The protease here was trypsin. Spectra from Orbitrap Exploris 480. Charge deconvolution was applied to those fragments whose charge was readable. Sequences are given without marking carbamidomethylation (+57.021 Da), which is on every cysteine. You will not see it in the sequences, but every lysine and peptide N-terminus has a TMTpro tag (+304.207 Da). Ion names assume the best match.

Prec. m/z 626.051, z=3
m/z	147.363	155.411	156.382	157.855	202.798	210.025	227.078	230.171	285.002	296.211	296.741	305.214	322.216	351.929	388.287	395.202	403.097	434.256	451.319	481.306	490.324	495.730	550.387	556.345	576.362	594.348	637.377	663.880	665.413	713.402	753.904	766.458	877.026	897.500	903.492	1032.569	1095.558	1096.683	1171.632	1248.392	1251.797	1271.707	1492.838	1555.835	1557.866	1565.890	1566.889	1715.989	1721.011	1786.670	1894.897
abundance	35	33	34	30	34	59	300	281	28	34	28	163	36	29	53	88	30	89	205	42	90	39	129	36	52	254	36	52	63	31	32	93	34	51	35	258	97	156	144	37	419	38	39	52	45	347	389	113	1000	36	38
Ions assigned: whole tag at 305.21, b1 at 434.26, y1 at 451.32, b3^2 at 490.32, y2 at 550.39, b6^2 at 663.88, y3 at 665.41, y4 at 766.46, y5 at 897.50
First choice: EKLMTDVK (0.90)
Modifications: only the fixed ones; Intensity explained: 16%; Precursor neutral mass: 1875.131 Da